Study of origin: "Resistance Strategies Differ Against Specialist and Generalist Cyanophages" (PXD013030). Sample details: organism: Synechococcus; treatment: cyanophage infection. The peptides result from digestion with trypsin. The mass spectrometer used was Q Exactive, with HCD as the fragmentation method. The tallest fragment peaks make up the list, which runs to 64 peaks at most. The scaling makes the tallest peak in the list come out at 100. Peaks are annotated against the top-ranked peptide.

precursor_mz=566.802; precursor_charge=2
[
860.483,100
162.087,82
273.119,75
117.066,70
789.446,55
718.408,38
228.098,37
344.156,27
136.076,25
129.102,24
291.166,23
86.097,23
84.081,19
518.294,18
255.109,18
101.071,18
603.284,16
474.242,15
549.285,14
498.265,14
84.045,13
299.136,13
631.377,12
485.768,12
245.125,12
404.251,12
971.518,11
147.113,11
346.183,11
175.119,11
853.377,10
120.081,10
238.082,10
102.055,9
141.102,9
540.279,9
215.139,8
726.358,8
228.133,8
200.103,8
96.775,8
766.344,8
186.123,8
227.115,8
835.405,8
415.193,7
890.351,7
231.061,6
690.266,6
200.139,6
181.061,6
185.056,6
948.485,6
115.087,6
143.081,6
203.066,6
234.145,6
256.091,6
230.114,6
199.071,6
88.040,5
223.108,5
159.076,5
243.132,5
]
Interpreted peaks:
m/z 147.113: y1
m/z 234.145: y2
m/z 291.166: y3
m/z 404.251: y4
m/z 518.294: y5
m/z 631.377: y6
m/z 718.408: y7
m/z 789.446: y8
m/z 860.483: y9
m/z 273.119: b2
m/z 344.156: b3
m/z 415.193: b4
m/z 129.102: y1-H2O
m/z 971.518: y10-NH3
m/z 485.768: y10-H2O^2+
m/z 255.109: b2-H2O
m/z 256.091: b2-NH3
m/z 117.066: a1
m/z 245.125: a2
m/z 115.087: internal-AA-CO
m/z 143.081: internal-AA
m/z 159.076: internal-AS
m/z 200.103: internal-QA
m/z 200.139: internal-IN-CO
m/z 228.133: internal-IN
m/z 230.114: internal-AAS
m/z 84.045: imm(Q-NH3)
m/z 84.081: imm(K-NH3)
m/z 86.097: imm(L/I)
m/z 101.071: imm(Q)
ID: (cam)-SQAASINIGSK, 70%
Neutral mass: 1131.589 Da